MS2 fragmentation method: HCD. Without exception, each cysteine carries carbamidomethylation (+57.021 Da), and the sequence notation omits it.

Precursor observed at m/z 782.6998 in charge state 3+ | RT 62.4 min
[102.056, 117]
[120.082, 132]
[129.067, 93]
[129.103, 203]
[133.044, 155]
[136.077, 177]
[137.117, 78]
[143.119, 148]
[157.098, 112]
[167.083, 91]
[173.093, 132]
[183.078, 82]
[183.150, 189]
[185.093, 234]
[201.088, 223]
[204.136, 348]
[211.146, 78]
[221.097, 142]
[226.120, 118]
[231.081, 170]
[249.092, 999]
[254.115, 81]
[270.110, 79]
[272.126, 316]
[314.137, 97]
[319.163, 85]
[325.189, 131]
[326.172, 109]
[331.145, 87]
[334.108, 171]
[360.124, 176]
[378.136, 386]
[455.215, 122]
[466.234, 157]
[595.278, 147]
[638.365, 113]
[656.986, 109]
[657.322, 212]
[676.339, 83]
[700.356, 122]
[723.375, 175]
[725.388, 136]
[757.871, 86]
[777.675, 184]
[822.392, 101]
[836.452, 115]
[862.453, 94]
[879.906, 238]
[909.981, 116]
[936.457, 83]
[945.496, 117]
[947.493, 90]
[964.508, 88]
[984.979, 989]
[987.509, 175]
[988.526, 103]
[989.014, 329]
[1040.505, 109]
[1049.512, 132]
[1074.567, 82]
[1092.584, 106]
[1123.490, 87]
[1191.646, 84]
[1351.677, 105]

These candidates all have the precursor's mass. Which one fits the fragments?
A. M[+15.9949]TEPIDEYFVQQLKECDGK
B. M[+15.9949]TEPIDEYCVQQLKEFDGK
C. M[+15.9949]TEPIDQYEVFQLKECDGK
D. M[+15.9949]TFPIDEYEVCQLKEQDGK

(B)
Count the b and y ions that match: 12 for A, 19 for B, 9 for C and 5 for D.

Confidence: 99%
Interpreted peaks:
mz,ion
204.136,y2
319.163,y3
466.234,y4
595.278,y5
723.375,y6
836.452,y7
964.508,y8
1092.584,y9
1191.646,y10
1351.677,y11
676.339,y11(2+)
757.871,y12(2+)
822.392,y13(2+)
879.906,y14(2+)
936.457,y15(2+)
984.979,y16(2+)
656.986,y16(3+)
1049.512,y17(2+)
249.092,b2
378.136,b3
129.103,y1-18
947.493,y8-17
1074.567,y9-18
1040.505,y17-18(2+)
185.093,b2-64
231.081,b2-18
314.137,b3-64
360.124,b3-18
221.097,a2
183.150,int. PI-28
211.146,int. PI
326.172,int. PID
455.215,int. EPID
102.056,E immonium
120.082,F immonium
133.044,C(cam) immonium
136.077,Y immonium
657.322,y16(3+)+i